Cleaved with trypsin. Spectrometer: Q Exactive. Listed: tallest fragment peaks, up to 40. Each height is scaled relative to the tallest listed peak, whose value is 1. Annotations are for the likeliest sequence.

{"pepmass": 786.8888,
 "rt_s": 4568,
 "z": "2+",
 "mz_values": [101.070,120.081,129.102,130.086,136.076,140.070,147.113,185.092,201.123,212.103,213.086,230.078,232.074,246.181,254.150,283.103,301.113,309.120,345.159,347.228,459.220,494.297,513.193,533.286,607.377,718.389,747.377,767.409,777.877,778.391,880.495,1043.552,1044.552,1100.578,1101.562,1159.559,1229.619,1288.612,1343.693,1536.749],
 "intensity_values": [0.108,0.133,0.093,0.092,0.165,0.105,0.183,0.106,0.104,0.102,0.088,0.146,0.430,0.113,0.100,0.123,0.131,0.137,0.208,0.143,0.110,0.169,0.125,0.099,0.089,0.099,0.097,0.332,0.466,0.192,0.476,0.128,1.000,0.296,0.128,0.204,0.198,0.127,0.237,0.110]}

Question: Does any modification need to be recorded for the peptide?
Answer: Yes. Modification list: carbamidomethylation on C8.

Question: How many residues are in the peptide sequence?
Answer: Number of residues: 13.

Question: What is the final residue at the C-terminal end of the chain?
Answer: Lysine, written K.

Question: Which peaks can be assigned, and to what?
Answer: 147.113 -> y1 | 246.181 -> y2 | 347.228 -> y3 | 494.297 -> y4 | 607.377 -> y5 | 767.409 -> y6 | 880.495 -> y7 | 1043.552 -> y8 | 1100.578 -> y9 | 1229.619 -> y10 | 129.102 -> y1-H2O | 130.086 -> y1-NH3 | 212.103 -> b2-H2O | 213.086 -> b2-NH3 | 513.193 -> b5-NH3 | 101.070 -> a1 | 777.877 -> parent-H2O++ | 201.123 -> internal TV | 283.103 -> internal NEG-H2O | 301.113 -> internal NEG | 120.081 -> imm F | 136.076 -> imm Y

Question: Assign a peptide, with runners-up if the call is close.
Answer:
1) QTNEGYLC(cam)LFTVK | 0.99

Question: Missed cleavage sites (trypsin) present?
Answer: It has none.

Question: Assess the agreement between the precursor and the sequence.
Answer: Expected m/z 786.8900; deviation -1.5 ppm.

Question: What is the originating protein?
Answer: Uncharacterized protein, isoform B (Dmel\CG9313, A0A0B4LG18), residues 387 to 399.

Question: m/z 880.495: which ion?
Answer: The ion y7 accounts for m/z 880.495: the last 7 residues (LCLFTVK), charge 1+.